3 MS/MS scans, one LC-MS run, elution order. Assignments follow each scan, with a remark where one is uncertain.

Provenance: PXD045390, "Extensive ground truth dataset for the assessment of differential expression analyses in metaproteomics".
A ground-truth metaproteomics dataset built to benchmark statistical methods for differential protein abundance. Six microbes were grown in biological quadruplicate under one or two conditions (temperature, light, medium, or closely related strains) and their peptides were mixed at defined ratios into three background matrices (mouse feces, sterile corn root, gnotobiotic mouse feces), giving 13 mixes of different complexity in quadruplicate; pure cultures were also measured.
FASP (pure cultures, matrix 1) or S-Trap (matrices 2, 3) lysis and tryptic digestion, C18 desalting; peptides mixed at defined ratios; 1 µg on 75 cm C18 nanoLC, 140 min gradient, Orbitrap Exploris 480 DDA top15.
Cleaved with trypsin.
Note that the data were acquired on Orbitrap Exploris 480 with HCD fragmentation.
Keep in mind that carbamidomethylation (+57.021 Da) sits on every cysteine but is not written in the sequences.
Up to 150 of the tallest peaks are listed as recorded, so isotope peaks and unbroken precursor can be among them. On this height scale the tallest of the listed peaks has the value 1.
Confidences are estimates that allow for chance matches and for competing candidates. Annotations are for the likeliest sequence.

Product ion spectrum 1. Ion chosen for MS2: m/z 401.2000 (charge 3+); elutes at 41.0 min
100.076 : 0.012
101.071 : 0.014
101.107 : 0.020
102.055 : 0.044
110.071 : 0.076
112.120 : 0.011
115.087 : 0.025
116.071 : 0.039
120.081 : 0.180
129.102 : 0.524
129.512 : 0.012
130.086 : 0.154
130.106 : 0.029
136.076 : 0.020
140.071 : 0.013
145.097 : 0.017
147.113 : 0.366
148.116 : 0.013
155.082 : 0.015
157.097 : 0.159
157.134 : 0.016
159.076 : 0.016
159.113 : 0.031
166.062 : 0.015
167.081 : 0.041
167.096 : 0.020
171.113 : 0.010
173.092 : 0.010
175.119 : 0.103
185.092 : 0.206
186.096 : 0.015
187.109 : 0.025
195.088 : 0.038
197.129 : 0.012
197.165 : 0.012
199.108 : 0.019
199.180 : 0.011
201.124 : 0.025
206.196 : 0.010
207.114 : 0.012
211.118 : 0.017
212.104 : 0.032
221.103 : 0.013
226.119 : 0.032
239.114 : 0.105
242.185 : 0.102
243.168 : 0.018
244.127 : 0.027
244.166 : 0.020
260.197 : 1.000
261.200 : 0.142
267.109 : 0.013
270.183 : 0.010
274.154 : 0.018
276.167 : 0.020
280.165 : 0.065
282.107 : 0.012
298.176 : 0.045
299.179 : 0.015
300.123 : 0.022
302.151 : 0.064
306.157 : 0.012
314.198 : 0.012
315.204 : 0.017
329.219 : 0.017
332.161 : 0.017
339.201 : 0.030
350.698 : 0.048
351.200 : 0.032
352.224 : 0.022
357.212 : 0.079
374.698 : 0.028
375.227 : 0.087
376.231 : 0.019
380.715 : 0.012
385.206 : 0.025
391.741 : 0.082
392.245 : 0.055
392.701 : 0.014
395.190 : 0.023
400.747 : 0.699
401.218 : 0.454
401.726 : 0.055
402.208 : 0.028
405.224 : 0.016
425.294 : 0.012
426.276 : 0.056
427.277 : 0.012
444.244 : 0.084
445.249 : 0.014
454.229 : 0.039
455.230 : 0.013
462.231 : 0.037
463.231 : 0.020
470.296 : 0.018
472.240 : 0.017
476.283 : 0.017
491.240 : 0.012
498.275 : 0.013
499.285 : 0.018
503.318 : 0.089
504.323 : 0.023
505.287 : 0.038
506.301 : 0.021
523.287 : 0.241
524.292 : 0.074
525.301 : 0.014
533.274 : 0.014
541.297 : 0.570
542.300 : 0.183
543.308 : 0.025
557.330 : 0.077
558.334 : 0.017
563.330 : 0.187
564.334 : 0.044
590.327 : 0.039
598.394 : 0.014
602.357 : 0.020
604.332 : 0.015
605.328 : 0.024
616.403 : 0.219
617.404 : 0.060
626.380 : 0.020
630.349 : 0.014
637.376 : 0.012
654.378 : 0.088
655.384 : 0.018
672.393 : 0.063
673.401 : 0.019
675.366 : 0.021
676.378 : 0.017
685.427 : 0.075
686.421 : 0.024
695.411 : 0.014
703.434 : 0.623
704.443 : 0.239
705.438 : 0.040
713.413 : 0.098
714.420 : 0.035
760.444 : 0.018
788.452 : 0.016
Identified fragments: -
Putative IDs: not identified

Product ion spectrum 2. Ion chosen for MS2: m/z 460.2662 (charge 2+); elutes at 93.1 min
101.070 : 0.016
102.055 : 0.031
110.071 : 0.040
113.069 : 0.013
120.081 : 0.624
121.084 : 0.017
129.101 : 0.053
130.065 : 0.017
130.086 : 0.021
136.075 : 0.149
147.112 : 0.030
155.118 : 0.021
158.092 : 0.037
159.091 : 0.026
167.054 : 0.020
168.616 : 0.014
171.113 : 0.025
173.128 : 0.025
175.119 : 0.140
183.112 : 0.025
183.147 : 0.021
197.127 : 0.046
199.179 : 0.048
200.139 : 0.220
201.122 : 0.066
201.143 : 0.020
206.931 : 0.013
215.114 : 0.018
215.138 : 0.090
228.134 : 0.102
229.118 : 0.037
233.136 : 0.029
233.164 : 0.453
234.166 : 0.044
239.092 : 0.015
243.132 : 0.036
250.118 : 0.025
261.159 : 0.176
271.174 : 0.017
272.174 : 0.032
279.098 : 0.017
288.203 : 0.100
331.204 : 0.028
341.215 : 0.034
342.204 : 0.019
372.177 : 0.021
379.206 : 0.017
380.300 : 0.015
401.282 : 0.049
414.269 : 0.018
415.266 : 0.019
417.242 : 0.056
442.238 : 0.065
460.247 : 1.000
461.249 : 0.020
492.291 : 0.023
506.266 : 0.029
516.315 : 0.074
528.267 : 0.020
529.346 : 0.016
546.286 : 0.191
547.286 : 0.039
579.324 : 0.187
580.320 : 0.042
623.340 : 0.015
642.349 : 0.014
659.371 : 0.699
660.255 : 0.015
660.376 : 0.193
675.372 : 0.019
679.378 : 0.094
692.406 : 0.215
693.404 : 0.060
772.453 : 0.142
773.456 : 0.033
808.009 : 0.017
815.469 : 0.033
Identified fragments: y1 +R = 175.119; y2 +L = 288.203; y3 +E = 417.242; y4 +E = 546.286; y5 +L = 659.371; y6 +L = 772.453; b2 +FL = 261.159; y1-NH3 = 158.092; y2-NH3 = 271.174; y5-NH3 = 642.349; a2 = 233.164; LE-CO internal = 215.138; LE internal = 243.132; LEE internal = 372.177; Imm-E = 102.055; Imm-F = 120.081; Imm-F isotope = 121.084; a2 isotope = 234.166; y4 isotope = 547.286; y5 isotope = 660.376; y6 isotope = 773.456
Putative IDs: {"FLLEELR": "95%"}
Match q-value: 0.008

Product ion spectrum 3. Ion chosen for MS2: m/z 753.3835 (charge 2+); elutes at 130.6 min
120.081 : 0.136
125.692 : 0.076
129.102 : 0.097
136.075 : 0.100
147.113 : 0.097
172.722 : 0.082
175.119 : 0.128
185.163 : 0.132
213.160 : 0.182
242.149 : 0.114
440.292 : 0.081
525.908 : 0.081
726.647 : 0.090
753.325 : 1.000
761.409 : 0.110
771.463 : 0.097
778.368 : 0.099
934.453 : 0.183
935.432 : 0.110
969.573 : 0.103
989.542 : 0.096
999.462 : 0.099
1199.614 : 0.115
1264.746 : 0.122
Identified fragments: -
Putative IDs: no reliable match